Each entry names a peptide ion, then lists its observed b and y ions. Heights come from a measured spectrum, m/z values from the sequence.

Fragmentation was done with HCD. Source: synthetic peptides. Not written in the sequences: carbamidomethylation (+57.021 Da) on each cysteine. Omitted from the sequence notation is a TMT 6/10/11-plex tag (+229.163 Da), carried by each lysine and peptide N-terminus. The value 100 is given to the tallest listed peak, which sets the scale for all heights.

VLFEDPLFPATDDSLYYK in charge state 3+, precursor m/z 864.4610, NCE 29
833.461 : 100 (b5)
1190.666 : 93 (b8)
702.402 : 79 (y3)
1043.597 : 76 (b7)
539.339 : 72 (y2)
376.276 : 51 (y1)
1401.710 : 43 (y10)
701.359 : 35 (y10++)
815.486 : 19 (y4)
902.518 : 18 (y5)
1132.572 : 15 (y7)
718.434 : 14 (b4)
1017.545 : 13 (y6)
1233.620 : 13 (y8)
442.323 : 12 (b2)
930.513 : 12 (b6)
589.391 : 11 (b3)
774.893 : 9 (y11++)
329.239 : 8 (b1)
1304.657 : 8 (y9)
1358.756 : 3 (b10)
1548.778 : 2 (y11)
879.961 : 1 (y13++)

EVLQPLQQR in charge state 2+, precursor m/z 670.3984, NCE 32
699.424 : 100 (b4)
981.584 : 43 (y8)
641.373 : 42 (y5)
359.213 : 37 (b1)
571.365 : 37 (b3)
882.516 : 33 (y7)
458.281 : 30 (b2)
175.119 : 27 (y1)
909.561 : 23 (b6)
769.432 : 22 (y6)
1037.619 : 16 (b7)
303.178 : 5 (y2)
796.477 : 5 (b5)
431.236 : 4 (y3)

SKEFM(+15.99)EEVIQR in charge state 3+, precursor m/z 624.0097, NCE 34
175.119 : 100 (y1)
402.255 : 86 (b3++)
678.349 : 57 (b7++)
475.789 : 43 (b4++)
727.884 : 43 (b8++)
515.330 : 29 (y4)
613.828 : 29 (b6++)
644.373 : 29 (y5)
337.734 : 14 (b2++)
549.307 : 14 (b5++)
773.415 : 14 (y6)
784.426 : 14 (b9++)
848.455 : 14 (b10++)

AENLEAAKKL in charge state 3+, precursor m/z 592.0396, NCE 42
544.293 : 100 (b3)
430.250 : 90 (b2)
301.207 : 87 (b1)
786.419 : 68 (b5)
494.850 : 62 (y5++)
489.360 : 60 (y2)
657.377 : 46 (b4)
857.457 : 35 (b6)
559.371 : 28 (y6++)
459.331 : 25 (y4++)
672.934 : 24 (y8++)
643.379 : 23 (b8++)
928.494 : 23 (b7)
737.456 : 22 (y9++)
615.913 : 20 (y7++)
988.692 : 20 (y5)
1117.734 : 17 (y6)
917.655 : 15 (y4)
423.812 : 14 (y3++)
846.618 : 13 (y3)
1230.819 : 2 (y7)

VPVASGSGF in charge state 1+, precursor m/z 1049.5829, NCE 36
329.239 : 100 (b1)
525.360 : 25 (b3)
596.397 : 16 (b4)
721.352 : 16 (y8)
426.291 : 13 (b2)
683.429 : 8 (b5)
525.230 : 6 (y6)
223.108 : 5 (y2)
454.193 : 5 (y5)
740.450 : 5 (b6)
827.482 : 4 (b7)
166.086 : 3 (y1)
310.140 : 3 (y3)
367.161 : 2 (y4)
884.504 : 2 (b8)
624.299 : 1 (y7)

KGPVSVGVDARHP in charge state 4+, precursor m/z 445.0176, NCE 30
542.350 : 100 (b7++)
464.305 : 96 (b5++)
649.398 : 47 (b9++)
595.295 : 46 (y5)
554.667 : 41 (b12+++)
508.980 : 35 (b11+++)
116.071 : 34 (y1)
240.638 : 31 (y4++)
420.789 : 29 (b4++)
513.839 : 23 (b6++)
751.385 : 19 (y7)
480.268 : 16 (y4)
322.728 : 13 (b2++)
376.196 : 11 (y7++)
298.151 : 8 (y5++)
591.884 : 7 (b8++)
347.685 : 5 (y6++)
694.363 : 5 (y6)
762.967 : 5 (b11++)
409.231 : 4 (y3)
253.130 : 2 (y2)
294.218 : 2 (b1++)
371.255 : 2 (b3++)
684.916 : 2 (b10++)
425.730 : 1 (y8++)
937.485 : 1 (y9)